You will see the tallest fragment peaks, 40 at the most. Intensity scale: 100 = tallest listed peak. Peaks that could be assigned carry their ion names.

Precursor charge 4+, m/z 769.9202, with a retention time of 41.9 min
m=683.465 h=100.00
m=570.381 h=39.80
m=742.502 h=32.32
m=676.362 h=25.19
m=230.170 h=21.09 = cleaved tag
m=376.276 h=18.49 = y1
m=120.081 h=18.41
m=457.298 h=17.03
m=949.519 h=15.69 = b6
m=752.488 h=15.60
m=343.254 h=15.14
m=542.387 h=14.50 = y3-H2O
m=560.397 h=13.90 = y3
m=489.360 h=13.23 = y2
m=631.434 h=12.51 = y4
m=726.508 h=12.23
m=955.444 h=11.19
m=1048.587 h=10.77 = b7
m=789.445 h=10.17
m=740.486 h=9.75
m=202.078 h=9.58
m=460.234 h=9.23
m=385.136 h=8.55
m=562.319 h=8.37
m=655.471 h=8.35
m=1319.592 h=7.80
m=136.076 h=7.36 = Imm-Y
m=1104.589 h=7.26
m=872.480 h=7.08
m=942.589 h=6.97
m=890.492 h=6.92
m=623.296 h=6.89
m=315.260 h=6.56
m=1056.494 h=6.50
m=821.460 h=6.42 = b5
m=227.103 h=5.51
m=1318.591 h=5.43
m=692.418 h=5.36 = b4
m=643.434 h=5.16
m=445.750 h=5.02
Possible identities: {"[+229.1629]-VVYTEQVPEIANEPNYDAALAALK[+229.1629]": "90%"}
PTMs: a TMT 6/10/11-plex tag on the N-terminus and a TMT 6/10/11-plex tag on K24
Calculated monoisotopic mass: 3075.6534 Da
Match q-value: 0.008
Residues whose order the peaks leave open: V1-T4, P8-L20

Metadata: The analysed material came from Chryseobacterium sp. P567. Sample details: strain: WX1; material: cells; time: 24 h; medium: doxycycline degradation medium. Proteins were cut into peptides with trypsin. Recorded with HCD fragmentation (instrument: Orbitrap Exploris 480).